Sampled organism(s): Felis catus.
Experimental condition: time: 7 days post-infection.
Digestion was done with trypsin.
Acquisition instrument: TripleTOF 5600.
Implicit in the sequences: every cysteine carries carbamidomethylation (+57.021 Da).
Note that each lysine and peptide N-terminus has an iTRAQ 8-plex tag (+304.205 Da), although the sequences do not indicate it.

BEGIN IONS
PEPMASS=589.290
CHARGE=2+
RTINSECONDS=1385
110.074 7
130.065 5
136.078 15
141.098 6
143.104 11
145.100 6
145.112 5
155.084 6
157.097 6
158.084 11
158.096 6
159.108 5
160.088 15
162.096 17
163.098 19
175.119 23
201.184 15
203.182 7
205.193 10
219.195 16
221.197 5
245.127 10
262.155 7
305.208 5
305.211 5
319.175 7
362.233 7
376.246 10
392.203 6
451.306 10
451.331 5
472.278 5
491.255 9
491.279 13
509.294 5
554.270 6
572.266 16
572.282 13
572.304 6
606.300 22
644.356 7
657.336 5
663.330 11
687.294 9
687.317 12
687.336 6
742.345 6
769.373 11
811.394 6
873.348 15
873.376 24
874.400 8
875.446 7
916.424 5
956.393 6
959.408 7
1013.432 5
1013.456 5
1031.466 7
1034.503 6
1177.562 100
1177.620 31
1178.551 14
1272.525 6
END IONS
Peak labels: [(175.119, "y1 +R"), (262.155, "y2 +S"), (572.282, "y4 +YF"), (687.317, "y5 +D"), (376.246, "b1 +A"), (491.279, "b2 +D"), (606.300, "b3 +D"), (769.373, "b4 +Y"), (916.424, "b5 +F"), (245.127, "y2-NH3"), (554.270, "y4-H2O"), (136.078, "imm. Y"), (305.211, "whole tag")]
Assignment: ADDYFSR, secure
PTMs: only the fixed ones; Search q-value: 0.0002; Source protein: Scavenger receptor cysteine-rich domain-containing protein DMBT1 (DMBT1, A0ABI7X740); Location: 2169-2175; Protein's organism: Felis catus; Observed mass: 1176.565 Da; Order not fixed by the main ion series: none